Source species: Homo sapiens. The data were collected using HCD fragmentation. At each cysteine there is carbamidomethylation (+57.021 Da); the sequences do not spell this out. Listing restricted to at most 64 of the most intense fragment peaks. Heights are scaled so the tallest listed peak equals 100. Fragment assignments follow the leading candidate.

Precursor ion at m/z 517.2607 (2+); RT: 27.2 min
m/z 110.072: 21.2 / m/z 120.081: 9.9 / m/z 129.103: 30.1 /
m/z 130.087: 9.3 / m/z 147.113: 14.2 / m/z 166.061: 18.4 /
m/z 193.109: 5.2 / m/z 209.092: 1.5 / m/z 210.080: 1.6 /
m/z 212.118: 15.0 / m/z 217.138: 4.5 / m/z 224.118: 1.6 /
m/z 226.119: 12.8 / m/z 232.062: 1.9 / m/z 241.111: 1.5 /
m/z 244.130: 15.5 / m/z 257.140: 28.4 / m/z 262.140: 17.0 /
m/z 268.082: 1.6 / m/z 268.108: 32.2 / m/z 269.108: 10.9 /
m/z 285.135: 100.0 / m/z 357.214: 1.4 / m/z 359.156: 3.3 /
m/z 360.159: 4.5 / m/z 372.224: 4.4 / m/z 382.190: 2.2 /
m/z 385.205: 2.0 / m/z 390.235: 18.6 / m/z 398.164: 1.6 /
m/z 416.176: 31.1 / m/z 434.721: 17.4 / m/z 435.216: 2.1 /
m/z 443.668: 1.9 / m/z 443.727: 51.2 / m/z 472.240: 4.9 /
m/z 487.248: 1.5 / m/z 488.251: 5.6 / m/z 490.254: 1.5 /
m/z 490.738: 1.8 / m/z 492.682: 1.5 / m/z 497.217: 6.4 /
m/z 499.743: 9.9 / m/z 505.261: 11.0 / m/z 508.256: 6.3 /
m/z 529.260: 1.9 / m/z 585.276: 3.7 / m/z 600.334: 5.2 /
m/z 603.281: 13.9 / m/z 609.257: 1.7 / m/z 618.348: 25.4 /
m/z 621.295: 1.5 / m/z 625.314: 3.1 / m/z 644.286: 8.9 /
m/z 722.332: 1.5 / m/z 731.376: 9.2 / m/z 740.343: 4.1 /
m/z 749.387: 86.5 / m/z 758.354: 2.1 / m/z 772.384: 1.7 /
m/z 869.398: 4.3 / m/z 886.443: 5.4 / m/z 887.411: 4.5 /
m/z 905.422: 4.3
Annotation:
147.113	y1+ +K
262.140	y2+ +D
390.235	y3+ +K
505.261	y4+ +D
618.348	y5+ +L
749.387	y6+ +M
886.443	y7+ +H
443.727	y7++
285.135	b2+ +FH
416.176	b3+ +M
529.260	b4+ +L
644.286	b5+ +D
772.384	b6+ +K
887.411	b7+ +D
129.103	y1-H2O+
130.087	y1-NH3+
244.130	y2-H2O+
372.224	y3-H2O+
487.248	y4-H2O+
600.334	y5-H2O+
731.376	y6-H2O+
434.721	y7-H2O++
435.216	y7-NH3++
398.164	b3-H2O+
869.398	b7-H2O+
257.140	a2+
508.256	precursor-H2O++
241.111	HM-CO internal
269.108	HM internal
357.214	LDK internal
359.156	DKD internal
360.159	MLD internal
382.190	HML internal
472.240	LDKD internal
488.251	MLDK internal
497.217	HMLD internal
110.072	H immonium
120.081	F immonium
Best hit: FHMLDKDK, 99%
Mass error: +0.6 ppm | Share of listed intensity explained: 80% | Backbone bonds with an ion: 7 of 7 | Source protein: Parvalbumin alpha (PVALB, P20472) | Protein's organism: Homo sapiens | Observed mass: 1032.507 Da